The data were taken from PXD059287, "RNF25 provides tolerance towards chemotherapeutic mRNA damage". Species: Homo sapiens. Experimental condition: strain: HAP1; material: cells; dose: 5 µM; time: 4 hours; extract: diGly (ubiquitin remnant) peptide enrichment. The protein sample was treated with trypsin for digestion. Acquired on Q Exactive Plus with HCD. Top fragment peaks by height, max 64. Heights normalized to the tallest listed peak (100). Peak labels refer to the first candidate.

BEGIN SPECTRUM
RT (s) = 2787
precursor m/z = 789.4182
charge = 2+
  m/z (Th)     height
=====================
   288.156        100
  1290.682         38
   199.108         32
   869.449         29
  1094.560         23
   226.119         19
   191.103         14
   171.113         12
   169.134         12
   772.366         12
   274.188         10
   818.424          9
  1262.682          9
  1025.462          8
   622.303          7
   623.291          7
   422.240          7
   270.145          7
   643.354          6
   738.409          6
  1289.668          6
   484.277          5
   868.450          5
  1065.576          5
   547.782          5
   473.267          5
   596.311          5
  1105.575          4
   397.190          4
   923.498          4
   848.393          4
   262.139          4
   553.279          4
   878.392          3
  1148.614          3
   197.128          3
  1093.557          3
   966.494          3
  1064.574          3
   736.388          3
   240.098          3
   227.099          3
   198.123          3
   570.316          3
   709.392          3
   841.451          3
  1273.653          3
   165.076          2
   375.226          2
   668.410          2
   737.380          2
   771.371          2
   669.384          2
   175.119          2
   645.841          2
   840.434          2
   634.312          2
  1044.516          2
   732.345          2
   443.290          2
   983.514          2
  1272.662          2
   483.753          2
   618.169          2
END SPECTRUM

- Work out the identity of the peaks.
  191.10 y2, 288.16 y3, 484.28 y5, 709.39 y7, 840.43 y8, 1105.58 y11, 473.27 b5, 570.32 b6, 738.41 b8, 869.45 b9, 966.49 b10, 483.75 b10^2+, 1094.56 b11, 547.78 b11^2+, 596.31 b12^2+, 1290.68 b13, 645.84 b13^2+, 270.15 y3-H2O, 1272.66 b13-H2O, 1273.65 b13-NH3, 736.39 b15-NH3^2+, 841.45 a9, 1262.68 a13, 169.13 internal-PV-CO, 171.11 internal-PT-CO, 197.13 internal-PV, 198.12 internal-PQ-CO, 199.11 internal-PT, 226.12 internal-PQ, 397.19 internal-PPAM, 422.24 internal-PQPV, 622.30 internal-PPAMPQ

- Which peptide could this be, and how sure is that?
  GGK(+4.03)PEPPAMPQPVPTA
Estimated confidence: 99%
Close rivals: nothing close

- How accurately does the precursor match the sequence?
  The calculated value is m/z 789.4183, and the resulting error is -0.2 ppm.